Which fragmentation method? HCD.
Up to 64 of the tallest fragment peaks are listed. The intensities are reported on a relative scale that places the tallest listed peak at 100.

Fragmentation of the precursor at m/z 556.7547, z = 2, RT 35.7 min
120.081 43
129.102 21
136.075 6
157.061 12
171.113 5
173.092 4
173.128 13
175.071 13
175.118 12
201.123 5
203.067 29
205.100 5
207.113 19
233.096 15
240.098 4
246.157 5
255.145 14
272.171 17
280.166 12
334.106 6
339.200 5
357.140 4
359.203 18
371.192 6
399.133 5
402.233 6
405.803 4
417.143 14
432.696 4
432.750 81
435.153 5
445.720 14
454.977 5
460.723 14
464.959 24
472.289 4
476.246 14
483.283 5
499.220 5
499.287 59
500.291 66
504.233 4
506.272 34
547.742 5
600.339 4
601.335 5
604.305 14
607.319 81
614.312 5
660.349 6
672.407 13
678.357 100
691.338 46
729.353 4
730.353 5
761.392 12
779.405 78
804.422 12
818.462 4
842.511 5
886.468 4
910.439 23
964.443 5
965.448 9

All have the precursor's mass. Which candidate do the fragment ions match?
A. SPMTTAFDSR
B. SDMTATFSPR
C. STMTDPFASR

(B)
Ion matches (b and y): 1 for A, 11 for B and 1 for C.

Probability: 0.99
Marked peaks:
mz,ion
120.081,imm. F
173.092,int(TA)
175.071,a2+
175.118,y1+
203.067,b2+
205.100,int(MT-CO)
233.096,int(MT)
255.145,y2-NH3+
272.171,y2+
334.106,b3+
359.203,y3+
417.143,b4-H2O+
435.153,b4+
504.233,y9-H2O++
506.272,y4+
607.319,y5+
660.349,y6-H2O+
678.357,y6+
761.392,y7-H2O+
779.405,y7+
910.439,y8+